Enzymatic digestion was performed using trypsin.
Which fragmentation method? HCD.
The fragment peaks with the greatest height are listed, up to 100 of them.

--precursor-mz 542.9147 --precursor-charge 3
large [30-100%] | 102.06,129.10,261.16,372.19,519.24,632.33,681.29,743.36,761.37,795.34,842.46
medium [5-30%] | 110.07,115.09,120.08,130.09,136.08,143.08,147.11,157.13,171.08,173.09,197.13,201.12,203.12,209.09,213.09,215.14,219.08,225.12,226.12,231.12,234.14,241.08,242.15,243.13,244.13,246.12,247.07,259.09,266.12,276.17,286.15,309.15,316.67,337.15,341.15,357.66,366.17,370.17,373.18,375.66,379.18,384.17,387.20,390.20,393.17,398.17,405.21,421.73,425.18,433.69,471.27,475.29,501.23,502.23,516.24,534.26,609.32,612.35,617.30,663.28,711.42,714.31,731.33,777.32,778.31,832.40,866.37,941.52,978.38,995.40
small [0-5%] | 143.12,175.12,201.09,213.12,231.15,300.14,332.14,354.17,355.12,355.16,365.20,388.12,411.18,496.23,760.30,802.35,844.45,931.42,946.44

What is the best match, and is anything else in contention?
KFEEM(+15.99)NAELEENK
Posterior probability: 0.99

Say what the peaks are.
632.33 (y5), 129.10 (y1-H2O), 761.37 (y6), 519.24 (y4), 261.16 (y2), 795.34 (b6), 102.06 (Imm-E), 372.19 (y3-H2O), 681.29 (b5), 743.36 (y6-H2O), 501.23 (y4-H2O), 390.20 (y3), 147.11 (y1), 534.26 (b4), 778.31 (b6-NH3), 244.13 (y2-NH3), 617.30 (b5-CH4SO), 130.09 (y1-NH3), 433.69 (b7++), 405.21 (b3), 341.15 (b5++), 866.37 (b7), 120.08 (Imm-F), 995.40 (b8), 398.17 (b6++), 832.40 (y7), 276.17 (b2), 425.18 (b7-NH3++), 316.67 (y5++), 731.33 (b6-CH4SO), 516.24 (b4-H2O), 978.38 (b8-NH3), 777.32 (b6-H2O), 259.09 (internal EE), 241.08 (internal EE-H2O), 387.20 (b3-H2O), 663.28 (b5-H2O), 173.09 (internal AE-CO), 201.09 (internal AE), 931.42 (b8-CH4SO), 332.14 (b5-H2O++), 946.44 (y8)

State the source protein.
E3 ubiquitin-protein ligase BRE1A (RNF20, Q5VTR2), residues 324 to 336.